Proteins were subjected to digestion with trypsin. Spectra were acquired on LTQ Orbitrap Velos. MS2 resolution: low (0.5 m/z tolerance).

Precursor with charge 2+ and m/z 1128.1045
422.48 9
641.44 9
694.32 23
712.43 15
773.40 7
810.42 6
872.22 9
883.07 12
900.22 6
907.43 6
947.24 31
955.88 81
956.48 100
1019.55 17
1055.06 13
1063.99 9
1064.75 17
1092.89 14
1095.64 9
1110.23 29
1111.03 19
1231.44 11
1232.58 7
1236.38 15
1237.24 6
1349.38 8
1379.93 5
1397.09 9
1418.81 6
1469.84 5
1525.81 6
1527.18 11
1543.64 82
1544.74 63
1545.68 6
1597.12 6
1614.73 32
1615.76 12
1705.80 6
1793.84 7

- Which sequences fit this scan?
  TQDPAKAPNTPDILEIEFKK
Reliability: 0.99
Other possibilities: none

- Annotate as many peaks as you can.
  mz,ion
422.48,y3+
641.44,b6+
694.32,b7-H2O+
712.43,b7+
872.22,y15++
907.43,y16++
947.24,y17-H2O++
956.48,y17++
1019.55,y8+
1055.06,b19++
1231.44,y10+
1232.58,y10+ isotope
1236.38,b12+
1237.24,b12+ isotope
1349.38,b13+
1525.81,y13-H2O+
1543.64,y13+
1544.74,y13+ isotope
1614.73,y14+
1615.76,y14+ isotope

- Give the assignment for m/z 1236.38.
  mz=1236.38; ion=b12+; description=the first 12 residues (TQDPAKAPNTPD), charge 1+